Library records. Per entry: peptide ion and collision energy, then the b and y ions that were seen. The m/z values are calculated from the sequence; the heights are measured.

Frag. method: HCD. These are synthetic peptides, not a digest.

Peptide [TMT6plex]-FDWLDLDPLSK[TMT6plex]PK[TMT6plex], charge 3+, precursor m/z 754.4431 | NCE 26
459.313	2 (y4^2)
473.328	6 (y2)
492.266	5 (b2)
564.381	100 (y6^2)
621.895	1 (y7^2)
678.437	9 (y8^2)
735.950	1 (y9^2)
791.429	1 (b4)
792.492	1 (y10^2)
885.532	7 (y11^2)
895.000	6 (b11^2)
906.456	5 (b5)
943.045	1 (y12^2)
1134.567	30 (b7)

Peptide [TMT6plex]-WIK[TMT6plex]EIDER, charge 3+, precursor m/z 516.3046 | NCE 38
175.119	27 (y1)
304.162	100 (y2)
416.250	7 (b1)
443.799	5 (b3^2)
508.321	15 (b4^2)
509.790	1 (y6^2)
529.334	3 (b2)
532.273	2 (y4)
564.863	5 (b5^2)
566.332	3 (y7^2)
622.376	57 (b6^2)
686.897	5 (b7^2)

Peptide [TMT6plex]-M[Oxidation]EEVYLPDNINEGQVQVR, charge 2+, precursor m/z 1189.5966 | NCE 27
175.119	25 (y1)
377.206	17 (b1)
402.246	8 (y3)
506.248	17 (b2)
635.291	25 (b3)
686.394	42 (y6)
734.359	42 (b4)
897.423	50 (b5)
929.480	8 (y8)
1010.507	100 (b6)
1156.607	67 (y10)
1222.586	25 (b8)
1368.687	83 (y12)
1481.771	17 (y13)
1644.834	8 (y14)

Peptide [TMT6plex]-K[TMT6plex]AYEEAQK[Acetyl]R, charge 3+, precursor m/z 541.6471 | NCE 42
175.119	100 (y1)
294.218	19 (b1^2)
329.736	20 (b2^2)
345.224	13 (y2)
411.268	15 (b3^2)
475.789	48 (b4^2)
540.310	75 (b5^2)
544.320	44 (y4)
575.829	39 (b6^2)
639.858	38 (b7^2)
673.363	26 (y5)
802.405	19 (y6)
965.469	23 (y7)
1036.506	22 (y8)

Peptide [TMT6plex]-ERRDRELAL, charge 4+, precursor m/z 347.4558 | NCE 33
132.102	51 (y1)
203.139	8 (y2)
224.477	5 (b3^3)
258.161	7 (b2^2)
262.819	20 (b4^3)
314.853	93 (b5^3)
336.211	22 (b3^2)
343.537	20 (y8^3)
357.867	100 (b6^3)
359.213	24 (b1)
393.725	12 (b4^2)
395.561	69 (b7^3)
419.240	46 (b8^3)
471.775	5 (b5^2)
536.296	7 (b6^2)
592.839	7 (b7^2)
601.367	7 (y5)

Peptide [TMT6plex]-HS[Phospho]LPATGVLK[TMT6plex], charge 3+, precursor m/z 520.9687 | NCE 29
245.184	3 (y2^2)
324.159	2 (b3^2)
367.229	3 (b1)
372.686	12 (b4^2)
376.276	56 (y1)
408.204	16 (b5^2)
457.797	11 (y7^2)
458.728	4 (b6^2)
487.239	30 (b7^2)
489.360	100 (y2)
534.227	2 (b2)
536.773	5 (b8^2)
588.428	14 (y3)
645.450	35 (y4)
647.312	11 (b3)
746.497	18 (y5)
815.401	7 (b5)
817.534	5 (y6)
973.471	5 (b7)
1072.539	3 (b8)

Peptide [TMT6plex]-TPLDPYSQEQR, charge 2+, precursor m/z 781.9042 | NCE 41
175.119	21 (y1)
303.178	26 (y2)
331.218	39 (b1)
432.220	2 (y3)
541.355	6 (b3)
560.279	2 (y4)
647.311	4 (y5)
656.382	39 (b4)
753.434	2 (b5)
810.374	3 (y6)
907.427	100 (y7)
916.498	2 (b6)
1022.454	2 (y8)
1232.591	6 (y10)
1388.690	2 (b10)

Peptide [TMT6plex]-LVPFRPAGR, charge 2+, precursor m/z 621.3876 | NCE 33
175.119	25 (y1)
232.140	4 (y2)
343.254	75 (b1)
400.230	30 (y4)
400.730	9 (y7^2)
421.776	23 (b5^2)
442.323	100 (b2)
450.264	7 (y8^2)
470.303	2 (b6^2)
505.821	3 (b7^2)
534.332	16 (b8^2)
686.444	6 (b4)
800.453	44 (y7)
842.545	10 (b5)
899.521	13 (y8)
1067.656	18 (b8)

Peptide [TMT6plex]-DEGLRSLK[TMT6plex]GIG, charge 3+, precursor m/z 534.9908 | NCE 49
189.123	4 (y2)
345.197	77 (b1)
400.727	14 (b5^2)
444.243	4 (b6^2)
474.240	49 (b2)
531.261	100 (b3)
565.366	9 (y9^2)
603.403	23 (y4)
629.888	19 (y10^2)
644.345	30 (b4)
716.487	6 (y5)
803.519	12 (y6)
887.478	3 (b6)
1000.562	9 (b7)

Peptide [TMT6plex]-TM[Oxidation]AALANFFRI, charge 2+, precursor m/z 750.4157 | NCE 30
288.203	16 (y2)
331.218	88 (b1)
435.271	8 (y3)
478.253	24 (b2)
549.290	20 (b3)
582.340	12 (y4)
620.328	36 (b4)
684.868	100 (b10^2)
733.412	48 (b5)
767.420	28 (y6)
804.449	32 (b6)
880.504	20 (y7)
918.492	28 (b7)
951.541	20 (y8)
1022.578	20 (y9)
1065.560	16 (b8)
1169.614	12 (y10)
1212.628	8 (b9)

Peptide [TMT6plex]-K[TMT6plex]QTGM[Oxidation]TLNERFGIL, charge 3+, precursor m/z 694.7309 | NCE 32
132.102	18 (y1)
245.186	15 (y2)
294.218	59 (b1^2)
358.247	54 (b2^2)
408.771	67 (b3^2)
437.282	51 (b4^2)
510.799	31 (b5^2)
561.323	36 (b6^2)
587.428	18 (b1)
605.377	54 (y5)
617.865	38 (b7^2)
674.887	31 (b8^2)
715.487	8 (b2)
734.420	21 (y6)
739.408	26 (b9^2)
848.462	41 (y7)
919.503	10 (b12^2)
961.547	100 (y8)
1062.594	38 (y9)

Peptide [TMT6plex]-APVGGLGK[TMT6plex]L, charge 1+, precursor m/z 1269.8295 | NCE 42
301.207	100 (b1)
398.260	24 (b2)
489.360	9 (y2)
497.328	15 (b3)
546.381	27 (y3)
554.350	21 (b4)
611.371	23 (b5)
659.465	8 (y4)
716.487	8 (y5)
773.508	19 (y6)
781.477	6 (b7)
872.577	6 (y7)
969.629	23 (y8)